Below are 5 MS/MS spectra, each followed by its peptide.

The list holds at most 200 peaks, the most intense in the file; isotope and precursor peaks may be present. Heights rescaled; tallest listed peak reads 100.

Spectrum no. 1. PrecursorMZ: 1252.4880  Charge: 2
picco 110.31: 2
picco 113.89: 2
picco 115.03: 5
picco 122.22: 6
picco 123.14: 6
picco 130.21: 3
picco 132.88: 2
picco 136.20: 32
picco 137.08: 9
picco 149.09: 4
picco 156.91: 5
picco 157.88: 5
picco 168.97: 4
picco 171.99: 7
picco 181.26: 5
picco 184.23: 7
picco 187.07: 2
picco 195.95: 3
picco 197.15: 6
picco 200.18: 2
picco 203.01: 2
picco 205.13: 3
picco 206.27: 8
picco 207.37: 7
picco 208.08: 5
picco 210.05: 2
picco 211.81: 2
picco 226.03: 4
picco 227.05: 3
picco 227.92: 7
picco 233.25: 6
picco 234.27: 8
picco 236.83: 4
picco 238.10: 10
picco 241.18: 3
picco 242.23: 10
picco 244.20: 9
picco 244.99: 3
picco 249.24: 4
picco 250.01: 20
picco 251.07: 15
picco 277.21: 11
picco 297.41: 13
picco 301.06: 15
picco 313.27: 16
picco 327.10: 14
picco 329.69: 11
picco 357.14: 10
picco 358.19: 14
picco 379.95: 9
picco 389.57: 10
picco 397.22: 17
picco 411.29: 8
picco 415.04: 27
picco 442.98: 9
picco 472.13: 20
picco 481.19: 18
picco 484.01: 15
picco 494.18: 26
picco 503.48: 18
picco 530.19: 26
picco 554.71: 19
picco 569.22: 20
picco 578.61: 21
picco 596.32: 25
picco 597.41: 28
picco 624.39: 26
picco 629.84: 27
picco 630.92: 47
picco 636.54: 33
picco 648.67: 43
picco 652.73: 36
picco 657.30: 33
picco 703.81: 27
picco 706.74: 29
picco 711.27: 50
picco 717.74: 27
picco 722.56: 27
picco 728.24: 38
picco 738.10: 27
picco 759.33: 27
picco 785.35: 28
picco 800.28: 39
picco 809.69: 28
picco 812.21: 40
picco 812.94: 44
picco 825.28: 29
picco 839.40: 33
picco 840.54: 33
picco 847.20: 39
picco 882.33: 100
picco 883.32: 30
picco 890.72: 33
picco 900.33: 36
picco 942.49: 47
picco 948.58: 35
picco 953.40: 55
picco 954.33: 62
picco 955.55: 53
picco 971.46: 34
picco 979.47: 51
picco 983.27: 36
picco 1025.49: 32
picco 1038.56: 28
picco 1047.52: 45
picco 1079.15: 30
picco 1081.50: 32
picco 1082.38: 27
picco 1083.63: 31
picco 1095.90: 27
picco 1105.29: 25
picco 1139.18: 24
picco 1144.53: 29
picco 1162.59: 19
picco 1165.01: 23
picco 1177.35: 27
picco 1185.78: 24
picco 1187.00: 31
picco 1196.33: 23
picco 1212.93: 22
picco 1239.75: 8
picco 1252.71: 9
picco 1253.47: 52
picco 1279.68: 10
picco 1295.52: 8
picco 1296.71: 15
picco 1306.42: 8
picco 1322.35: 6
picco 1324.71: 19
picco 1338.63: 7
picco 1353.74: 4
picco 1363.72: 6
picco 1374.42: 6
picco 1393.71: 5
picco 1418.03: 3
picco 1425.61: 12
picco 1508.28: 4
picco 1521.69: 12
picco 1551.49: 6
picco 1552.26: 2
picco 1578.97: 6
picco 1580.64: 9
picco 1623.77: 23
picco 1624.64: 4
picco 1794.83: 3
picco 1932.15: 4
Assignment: TDNAGDQHGGGGGGGGGAGAAGGGGGGENYD (0.90)
Chemical formula: C95H138N36O45 | Monoisotopic mass: 2502.9617 Da | Measured neutral mass: 2502.961 Da
Ions assigned:
136.20	Y immonium
313.27	b3-H2O
411.29	y3
711.27	y7
825.28	y9
839.40	b8
840.54	b22²⁺
882.33	y10
883.32	y10 isotope
953.40	y11 or b10
954.33	b26²⁺
1047.52	b28²⁺
1081.50	y13
1082.38	y13 isotope
1144.53	y29²⁺
1295.52	b16

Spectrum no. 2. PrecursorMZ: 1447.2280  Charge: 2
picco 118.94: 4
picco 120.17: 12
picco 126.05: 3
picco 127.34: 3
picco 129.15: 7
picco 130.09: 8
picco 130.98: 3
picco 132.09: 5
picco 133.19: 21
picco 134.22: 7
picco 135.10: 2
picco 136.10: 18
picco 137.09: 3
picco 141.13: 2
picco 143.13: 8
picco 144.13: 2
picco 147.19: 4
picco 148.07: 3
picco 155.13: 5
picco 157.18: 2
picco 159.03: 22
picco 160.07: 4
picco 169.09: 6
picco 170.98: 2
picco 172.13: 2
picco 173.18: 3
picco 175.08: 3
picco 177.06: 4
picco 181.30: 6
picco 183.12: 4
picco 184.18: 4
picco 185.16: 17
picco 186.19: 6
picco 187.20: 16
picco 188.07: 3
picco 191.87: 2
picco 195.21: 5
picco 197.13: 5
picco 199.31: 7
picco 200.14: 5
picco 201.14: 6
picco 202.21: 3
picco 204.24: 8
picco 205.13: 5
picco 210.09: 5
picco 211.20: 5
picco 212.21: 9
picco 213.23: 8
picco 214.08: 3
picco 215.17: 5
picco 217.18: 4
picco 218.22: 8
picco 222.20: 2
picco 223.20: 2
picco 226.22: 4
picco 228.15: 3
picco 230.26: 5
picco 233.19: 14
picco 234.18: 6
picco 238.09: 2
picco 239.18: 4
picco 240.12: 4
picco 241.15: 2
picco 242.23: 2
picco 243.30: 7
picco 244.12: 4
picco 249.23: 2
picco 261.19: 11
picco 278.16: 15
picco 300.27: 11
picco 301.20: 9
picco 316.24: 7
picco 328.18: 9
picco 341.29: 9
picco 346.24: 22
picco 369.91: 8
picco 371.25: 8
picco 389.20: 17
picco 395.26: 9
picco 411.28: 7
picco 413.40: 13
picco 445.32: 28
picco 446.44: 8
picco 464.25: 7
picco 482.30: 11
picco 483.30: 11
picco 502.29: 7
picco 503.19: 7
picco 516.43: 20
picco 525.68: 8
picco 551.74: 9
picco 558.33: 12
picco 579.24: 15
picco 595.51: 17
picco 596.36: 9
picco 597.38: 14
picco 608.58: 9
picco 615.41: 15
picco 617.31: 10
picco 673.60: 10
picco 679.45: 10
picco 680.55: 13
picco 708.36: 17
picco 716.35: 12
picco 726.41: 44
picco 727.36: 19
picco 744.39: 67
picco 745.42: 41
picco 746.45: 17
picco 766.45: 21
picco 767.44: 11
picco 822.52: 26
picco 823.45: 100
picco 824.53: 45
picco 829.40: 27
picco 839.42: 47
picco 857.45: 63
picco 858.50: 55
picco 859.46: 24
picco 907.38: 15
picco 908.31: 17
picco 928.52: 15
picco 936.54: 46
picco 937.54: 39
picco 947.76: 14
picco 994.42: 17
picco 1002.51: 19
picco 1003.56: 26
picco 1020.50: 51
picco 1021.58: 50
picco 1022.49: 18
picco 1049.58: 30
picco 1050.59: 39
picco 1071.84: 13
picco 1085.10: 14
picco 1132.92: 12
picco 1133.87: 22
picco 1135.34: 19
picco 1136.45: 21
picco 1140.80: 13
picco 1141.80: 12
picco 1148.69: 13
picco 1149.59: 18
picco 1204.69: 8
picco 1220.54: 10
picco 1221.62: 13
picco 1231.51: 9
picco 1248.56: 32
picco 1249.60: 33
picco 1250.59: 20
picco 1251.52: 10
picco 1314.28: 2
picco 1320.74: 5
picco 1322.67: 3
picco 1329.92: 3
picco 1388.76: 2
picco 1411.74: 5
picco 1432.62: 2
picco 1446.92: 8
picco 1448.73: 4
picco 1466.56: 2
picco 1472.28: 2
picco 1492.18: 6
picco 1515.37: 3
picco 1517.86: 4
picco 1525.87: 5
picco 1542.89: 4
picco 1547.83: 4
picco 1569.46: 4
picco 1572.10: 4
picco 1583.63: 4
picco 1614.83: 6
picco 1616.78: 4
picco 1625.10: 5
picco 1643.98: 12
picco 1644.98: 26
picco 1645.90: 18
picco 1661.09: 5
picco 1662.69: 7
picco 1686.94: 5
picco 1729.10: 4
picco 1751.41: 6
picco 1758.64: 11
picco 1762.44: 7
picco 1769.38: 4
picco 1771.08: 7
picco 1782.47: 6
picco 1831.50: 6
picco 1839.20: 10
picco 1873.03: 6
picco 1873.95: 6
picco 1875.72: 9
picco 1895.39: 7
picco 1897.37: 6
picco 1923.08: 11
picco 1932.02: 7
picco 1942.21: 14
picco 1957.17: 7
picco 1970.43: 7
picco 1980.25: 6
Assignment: EGILSDEIYC[+125.0477]PPETAVLLGSYAVQAK at M+2 (0.90)
Measured neutral mass: 2892.441 Da (M+2 peak)
Ions assigned:
129.15	y1-H2O
130.09	y1-NH3
136.10	Y immonium
147.19	y1
159.03	a2
169.09	b2-H2O
187.20	b2
201.14	y2-NH3
218.22	y2
300.27	b3
328.18	y3-H2O
346.24	y3
395.26	b4-H2O
413.40	b4
445.32	y4
446.44	y4 isotope
482.30	b5-H2O
516.43	y5
597.38	b6-H2O
615.41	b6
679.45	y6
716.35	a7
726.41	b7-H2O
727.36	b7-H2O isotope
744.39	b7
745.42	b7 isotope
766.45	y7
767.44	y7 isotope
822.52	y16²⁺
823.45	y8
824.53	y8 isotope
829.40	a8
839.42	b8-H2O
857.45	b8
936.54	y9
1002.51	b9-H2O
1020.50	b9
1049.58	y10
1148.69	y11
1220.54	a10
1248.56	b10
1320.74	y13
1643.98	y16

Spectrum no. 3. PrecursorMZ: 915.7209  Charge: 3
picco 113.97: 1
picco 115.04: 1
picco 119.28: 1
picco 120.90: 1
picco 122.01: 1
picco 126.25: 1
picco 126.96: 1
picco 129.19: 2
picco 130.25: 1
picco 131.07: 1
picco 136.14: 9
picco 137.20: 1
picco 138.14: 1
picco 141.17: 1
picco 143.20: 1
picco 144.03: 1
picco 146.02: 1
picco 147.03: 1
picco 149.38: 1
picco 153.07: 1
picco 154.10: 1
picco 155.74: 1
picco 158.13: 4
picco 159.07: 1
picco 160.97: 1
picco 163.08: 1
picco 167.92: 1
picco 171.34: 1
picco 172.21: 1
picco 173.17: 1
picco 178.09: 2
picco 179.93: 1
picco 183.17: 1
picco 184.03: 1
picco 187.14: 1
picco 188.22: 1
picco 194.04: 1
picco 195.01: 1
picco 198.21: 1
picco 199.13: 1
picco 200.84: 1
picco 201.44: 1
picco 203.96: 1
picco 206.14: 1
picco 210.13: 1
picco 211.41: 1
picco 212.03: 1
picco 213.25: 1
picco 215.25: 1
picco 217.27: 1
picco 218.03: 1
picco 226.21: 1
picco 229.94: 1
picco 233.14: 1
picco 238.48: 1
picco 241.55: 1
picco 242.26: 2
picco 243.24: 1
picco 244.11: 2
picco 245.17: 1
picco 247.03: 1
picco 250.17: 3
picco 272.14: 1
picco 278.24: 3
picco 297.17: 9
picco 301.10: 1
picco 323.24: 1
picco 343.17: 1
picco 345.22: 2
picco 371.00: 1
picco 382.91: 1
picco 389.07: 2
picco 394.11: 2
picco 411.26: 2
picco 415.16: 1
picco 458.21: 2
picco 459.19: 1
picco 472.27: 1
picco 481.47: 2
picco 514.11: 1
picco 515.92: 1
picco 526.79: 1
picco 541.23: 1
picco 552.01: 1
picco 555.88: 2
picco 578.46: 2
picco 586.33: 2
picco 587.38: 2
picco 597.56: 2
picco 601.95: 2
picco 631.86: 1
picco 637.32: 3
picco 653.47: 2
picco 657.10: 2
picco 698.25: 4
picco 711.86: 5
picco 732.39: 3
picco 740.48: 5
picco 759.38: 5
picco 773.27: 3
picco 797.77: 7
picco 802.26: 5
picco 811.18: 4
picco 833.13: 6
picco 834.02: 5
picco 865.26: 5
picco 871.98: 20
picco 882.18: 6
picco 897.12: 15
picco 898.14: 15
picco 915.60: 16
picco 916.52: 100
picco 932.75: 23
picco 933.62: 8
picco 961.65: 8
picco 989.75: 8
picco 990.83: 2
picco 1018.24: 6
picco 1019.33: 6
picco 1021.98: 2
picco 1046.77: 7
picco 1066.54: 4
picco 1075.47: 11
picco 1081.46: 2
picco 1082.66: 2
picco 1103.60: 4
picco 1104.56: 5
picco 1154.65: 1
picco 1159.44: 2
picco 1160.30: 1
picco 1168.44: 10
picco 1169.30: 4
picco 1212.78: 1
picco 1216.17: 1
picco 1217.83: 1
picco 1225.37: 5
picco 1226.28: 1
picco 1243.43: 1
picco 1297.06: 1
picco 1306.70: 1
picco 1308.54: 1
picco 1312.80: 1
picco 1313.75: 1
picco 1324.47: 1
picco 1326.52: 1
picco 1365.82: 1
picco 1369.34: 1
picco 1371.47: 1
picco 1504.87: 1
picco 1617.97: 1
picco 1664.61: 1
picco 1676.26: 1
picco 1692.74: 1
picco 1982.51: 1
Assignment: LKTDNAGDQHGGGGGGGGGAGAAGGGGGGENYD (0.99)
Chemical formula: C107H161N39O47 | Monoisotopic mass: 2744.1407 Da | Measured neutral mass: 2744.141 Da
Ions assigned:
136.14	Y immonium
242.26	b2
297.17	y2
343.17	b3
394.11	y3-NH3
411.26	y3
458.21	b4
472.27	b9²⁺
555.88	b20³⁺
637.32	y6-NH3
698.25	b27³⁺
711.86	b16²⁺
740.48	b17²⁺
797.77	b19²⁺
833.13	b20²⁺
865.26	y10-NH3
882.18	y10
897.12	b22²⁺
932.75	b23²⁺
989.75	b25²⁺
1018.24	b26²⁺
1046.77	b27²⁺
1075.47	b28²⁺
1081.46	y13
1082.66	y13 isotope
1103.60	b29²⁺
1168.44	b30²⁺
1216.17	b31-H2O²⁺
1225.37	b31²⁺

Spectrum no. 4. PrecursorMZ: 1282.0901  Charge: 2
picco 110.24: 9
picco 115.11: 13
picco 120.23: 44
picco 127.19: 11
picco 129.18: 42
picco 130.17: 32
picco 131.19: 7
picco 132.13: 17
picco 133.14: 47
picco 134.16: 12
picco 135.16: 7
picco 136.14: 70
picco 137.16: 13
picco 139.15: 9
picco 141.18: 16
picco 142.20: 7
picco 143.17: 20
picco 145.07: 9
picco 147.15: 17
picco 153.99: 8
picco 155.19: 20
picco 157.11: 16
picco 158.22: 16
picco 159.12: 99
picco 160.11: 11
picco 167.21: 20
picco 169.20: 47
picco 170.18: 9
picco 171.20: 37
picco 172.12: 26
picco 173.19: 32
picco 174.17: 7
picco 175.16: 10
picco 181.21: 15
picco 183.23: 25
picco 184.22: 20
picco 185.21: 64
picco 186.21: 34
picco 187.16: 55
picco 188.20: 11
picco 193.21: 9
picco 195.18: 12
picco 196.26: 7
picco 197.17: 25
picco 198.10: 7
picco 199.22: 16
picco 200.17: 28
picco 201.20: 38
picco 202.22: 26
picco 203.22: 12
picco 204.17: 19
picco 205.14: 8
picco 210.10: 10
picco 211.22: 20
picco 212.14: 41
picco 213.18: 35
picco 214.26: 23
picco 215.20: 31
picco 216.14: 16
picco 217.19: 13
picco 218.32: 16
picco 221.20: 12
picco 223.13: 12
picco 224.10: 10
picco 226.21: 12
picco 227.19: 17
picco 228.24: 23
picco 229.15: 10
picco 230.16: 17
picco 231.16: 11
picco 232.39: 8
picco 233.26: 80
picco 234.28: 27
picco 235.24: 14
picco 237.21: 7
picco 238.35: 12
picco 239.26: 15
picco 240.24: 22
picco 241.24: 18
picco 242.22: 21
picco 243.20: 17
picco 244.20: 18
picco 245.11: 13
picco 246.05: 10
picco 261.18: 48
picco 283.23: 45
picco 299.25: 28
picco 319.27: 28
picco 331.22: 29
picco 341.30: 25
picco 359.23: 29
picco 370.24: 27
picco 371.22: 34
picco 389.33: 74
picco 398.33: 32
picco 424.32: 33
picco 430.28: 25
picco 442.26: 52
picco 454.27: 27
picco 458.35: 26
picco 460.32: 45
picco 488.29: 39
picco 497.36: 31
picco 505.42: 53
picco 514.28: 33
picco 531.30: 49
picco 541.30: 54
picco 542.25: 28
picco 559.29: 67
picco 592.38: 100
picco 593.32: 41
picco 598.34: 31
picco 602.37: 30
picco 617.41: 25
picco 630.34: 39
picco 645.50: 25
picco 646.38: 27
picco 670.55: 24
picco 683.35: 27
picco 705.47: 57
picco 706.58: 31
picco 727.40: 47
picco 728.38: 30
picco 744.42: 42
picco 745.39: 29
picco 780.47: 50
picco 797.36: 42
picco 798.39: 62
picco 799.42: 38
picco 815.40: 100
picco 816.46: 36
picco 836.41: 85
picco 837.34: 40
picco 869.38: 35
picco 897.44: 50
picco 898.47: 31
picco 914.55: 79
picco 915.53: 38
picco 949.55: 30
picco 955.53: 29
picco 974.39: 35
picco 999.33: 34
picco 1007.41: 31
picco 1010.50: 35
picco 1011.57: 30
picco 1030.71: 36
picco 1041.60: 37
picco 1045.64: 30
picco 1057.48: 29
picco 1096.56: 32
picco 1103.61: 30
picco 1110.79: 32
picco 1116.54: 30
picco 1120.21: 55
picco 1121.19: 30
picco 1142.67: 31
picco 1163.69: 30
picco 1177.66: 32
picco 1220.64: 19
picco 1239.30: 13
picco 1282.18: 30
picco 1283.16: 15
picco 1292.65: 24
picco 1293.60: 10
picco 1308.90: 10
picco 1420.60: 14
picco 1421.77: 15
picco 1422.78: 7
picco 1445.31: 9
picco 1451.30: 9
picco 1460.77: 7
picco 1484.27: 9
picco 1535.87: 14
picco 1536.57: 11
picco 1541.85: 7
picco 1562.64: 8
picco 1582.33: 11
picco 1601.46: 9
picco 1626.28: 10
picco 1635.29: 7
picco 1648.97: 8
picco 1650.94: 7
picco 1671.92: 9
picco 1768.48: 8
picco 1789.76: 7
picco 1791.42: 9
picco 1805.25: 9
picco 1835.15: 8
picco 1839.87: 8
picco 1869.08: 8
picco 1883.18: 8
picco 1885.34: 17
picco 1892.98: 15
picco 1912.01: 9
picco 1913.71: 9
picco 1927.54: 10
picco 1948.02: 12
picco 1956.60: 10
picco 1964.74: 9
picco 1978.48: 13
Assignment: AEGSDVANAVLDGADC[+125.0477]IMLSGETAK at M+1 (0.90)
Measured neutral mass: 2562.166 Da (M+1 peak)
Ions assigned:
129.18	y1-H2O
147.15	y1
173.19	a2
183.23	b2-H2O
200.17	y2-H2O
201.20	b2
218.32	y2
230.16	a3
240.24	b3-H2O
319.27	y3
430.28	y4-H2O
442.26	b5-H2O
460.32	b5
505.42	y5
531.30	a6
541.30	b6-H2O
559.29	b6
592.38	y6
593.32	y6 isotope
602.37	a7
630.34	b7
705.47	y7
706.58	y7 isotope
727.40	b8-NH3
744.42	b8
798.39	b9-NH3
799.42	b9-NH3 isotope
815.40	b9
816.46	b9 isotope
836.41	y8
837.34	y8 isotope
897.44	b10-NH3
898.47	b10-NH3 isotope
914.55	b10
915.53	b10 isotope
949.55	y9
1142.67	b12
1177.66	y10
1292.65	y11
1293.60	y11 isotope
1420.60	y13
1421.77	y13 isotope
1535.87	y14
1648.97	y15
1839.87	b18-H2O

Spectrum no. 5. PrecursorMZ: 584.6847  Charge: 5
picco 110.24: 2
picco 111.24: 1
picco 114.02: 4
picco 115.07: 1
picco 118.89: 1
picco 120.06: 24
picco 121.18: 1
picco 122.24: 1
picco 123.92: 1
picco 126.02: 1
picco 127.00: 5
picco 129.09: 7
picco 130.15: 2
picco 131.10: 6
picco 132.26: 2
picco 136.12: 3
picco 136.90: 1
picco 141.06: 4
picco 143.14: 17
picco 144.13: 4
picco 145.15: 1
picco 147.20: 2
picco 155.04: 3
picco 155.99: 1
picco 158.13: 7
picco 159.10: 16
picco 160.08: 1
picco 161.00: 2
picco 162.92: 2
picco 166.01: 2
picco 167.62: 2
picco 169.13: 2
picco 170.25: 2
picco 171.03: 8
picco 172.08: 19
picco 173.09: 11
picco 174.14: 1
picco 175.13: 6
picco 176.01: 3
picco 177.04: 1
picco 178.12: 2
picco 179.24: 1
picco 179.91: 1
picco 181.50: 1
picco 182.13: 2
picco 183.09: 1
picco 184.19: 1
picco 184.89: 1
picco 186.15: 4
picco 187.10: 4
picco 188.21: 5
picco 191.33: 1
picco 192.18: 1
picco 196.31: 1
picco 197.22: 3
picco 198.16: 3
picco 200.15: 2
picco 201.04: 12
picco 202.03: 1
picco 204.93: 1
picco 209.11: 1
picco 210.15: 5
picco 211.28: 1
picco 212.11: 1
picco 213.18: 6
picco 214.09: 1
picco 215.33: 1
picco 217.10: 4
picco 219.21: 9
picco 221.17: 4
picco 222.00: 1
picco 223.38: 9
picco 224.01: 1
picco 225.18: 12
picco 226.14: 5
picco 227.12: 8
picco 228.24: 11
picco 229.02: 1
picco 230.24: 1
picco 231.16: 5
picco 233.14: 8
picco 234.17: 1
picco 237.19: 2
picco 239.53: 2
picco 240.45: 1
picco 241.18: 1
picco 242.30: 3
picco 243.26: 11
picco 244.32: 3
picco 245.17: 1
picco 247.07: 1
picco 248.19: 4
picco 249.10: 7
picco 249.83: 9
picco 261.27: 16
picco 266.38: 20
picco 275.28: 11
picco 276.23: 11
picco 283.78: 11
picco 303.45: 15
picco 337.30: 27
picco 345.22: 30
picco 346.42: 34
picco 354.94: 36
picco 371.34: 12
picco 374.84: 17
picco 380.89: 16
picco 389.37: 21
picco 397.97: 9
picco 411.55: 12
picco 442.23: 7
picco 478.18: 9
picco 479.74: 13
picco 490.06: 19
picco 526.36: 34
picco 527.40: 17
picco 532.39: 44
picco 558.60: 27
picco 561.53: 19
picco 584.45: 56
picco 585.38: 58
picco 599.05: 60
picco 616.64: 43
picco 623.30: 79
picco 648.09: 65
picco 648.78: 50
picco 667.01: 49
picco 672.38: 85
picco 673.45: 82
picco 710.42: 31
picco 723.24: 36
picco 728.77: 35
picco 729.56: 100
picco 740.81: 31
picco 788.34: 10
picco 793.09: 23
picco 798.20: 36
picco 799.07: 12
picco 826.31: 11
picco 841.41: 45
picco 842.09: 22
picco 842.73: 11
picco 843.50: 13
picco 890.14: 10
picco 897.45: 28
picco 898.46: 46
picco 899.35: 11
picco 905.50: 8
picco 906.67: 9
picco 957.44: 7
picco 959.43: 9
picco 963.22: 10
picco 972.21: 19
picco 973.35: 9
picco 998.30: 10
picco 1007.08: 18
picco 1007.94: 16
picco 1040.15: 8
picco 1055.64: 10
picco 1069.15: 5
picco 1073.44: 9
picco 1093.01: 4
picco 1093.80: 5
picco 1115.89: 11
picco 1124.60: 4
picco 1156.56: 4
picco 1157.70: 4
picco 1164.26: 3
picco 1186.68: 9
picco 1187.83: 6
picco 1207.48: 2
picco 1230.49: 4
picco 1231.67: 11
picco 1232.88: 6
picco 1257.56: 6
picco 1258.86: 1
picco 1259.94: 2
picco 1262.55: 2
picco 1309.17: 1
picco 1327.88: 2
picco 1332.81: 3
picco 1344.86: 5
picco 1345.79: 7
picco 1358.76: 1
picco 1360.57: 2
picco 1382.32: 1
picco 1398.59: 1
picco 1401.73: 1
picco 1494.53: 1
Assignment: GAHN[+0.9840]GQGLGNAFLSHISAC[+125.0477]DGIFHLTR (0.85)
Measured neutral mass: 2918.387 Da
Ions assigned:
120.06	F immonium
129.09	b2
158.13	y1-NH3
175.13	y1
248.19	b3-H2O
276.23	y2
283.78	b6²⁺
337.30	y5²⁺
371.34	y3-H2O
389.37	y3
490.06	b11²⁺
526.36	y4
532.39	y13³⁺
561.53	y14³⁺
599.05	y15³⁺
623.30	b7
648.09	y16³⁺
728.77	y19³⁺
729.56	y12²⁺
788.34	b16²⁺
798.20	y13²⁺
841.41	y14²⁺
843.50	y7
1007.08	y17²⁺
1186.68	y9
1187.83	y9 isotope
1257.56	y10
1344.86	y11

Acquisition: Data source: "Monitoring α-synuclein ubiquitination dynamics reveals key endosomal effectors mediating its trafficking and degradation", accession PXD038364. The sample was obtained from Homo sapiens. Cleaved with trypsin. Low-resolution MS/MS; allow 0.5 m/z on fragment masses.